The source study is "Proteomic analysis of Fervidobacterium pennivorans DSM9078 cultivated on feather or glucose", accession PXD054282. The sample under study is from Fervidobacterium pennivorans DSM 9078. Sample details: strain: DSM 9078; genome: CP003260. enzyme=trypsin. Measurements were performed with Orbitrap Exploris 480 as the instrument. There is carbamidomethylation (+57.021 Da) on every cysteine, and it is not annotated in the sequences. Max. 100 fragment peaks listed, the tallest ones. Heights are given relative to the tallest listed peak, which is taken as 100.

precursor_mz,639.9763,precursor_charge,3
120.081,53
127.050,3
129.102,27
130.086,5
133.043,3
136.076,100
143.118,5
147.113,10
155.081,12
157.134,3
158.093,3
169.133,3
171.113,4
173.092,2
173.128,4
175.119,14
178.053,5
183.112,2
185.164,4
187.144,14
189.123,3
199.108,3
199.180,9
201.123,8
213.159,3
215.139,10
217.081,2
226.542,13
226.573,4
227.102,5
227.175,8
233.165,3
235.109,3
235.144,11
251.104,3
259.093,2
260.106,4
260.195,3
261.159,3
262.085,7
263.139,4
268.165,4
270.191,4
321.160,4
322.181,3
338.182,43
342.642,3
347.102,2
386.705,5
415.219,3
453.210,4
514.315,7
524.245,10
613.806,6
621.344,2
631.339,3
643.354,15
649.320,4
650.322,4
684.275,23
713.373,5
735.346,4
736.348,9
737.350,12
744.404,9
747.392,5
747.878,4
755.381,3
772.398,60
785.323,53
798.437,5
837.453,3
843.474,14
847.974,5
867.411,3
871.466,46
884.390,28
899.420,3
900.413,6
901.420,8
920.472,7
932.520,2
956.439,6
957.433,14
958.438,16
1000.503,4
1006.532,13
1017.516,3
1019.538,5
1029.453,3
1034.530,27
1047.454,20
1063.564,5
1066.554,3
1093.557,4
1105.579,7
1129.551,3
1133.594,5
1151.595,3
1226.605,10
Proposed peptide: RLPFEEVYVTCADYR
ID confidence: near certain, 99%
Lower-ranked matches: none in contention
Chemical formula: C86H128N22O26S
Precursor error: -1.0 ppm
Matched intensity: 62%
Bond coverage: 12 of 14
Source protein: Methylthioribose-1-phosphate isomerase (mtnA, H9U9M0)
Protein's organism: Fervidobacterium pennivorans
Neutral mass: 1916.907 Da
Residues whose order the peaks leave open: R1-L2, P3-F4
Assigned peaks: F immonium (120.081) | C(cam) immonium (133.043) | Y immonium (136.076) | y(1)-NH3 (158.093) | internal VT-CO (173.128) | y(1) (175.119) | internal VT-H2O (183.112) | internal VT (201.123) | internal VY-CO (235.144) | internal EE (259.093) | internal TC (262.085) | internal VY (263.139) | b(2) (270.191) | b(5)(2+) (322.181) | y(2) (338.182) | y(5)(2+) (342.642) | internal CAD (347.102) | b(6)(2+) (386.705) | y(3) (453.210) | b(4) (514.315) | y(4) (524.245) | b(5) (643.354) | y(5) (684.275) | a(6) (744.404) | b(6) (772.398) | y(6) (785.323) | a(7) (843.474) | b(7) (871.466) | y(7) (884.390) | a(8) (1006.532) | y(8)-H2O (1029.453) | b(8) (1034.530) | y(8) (1047.454) | b(9) (1133.594)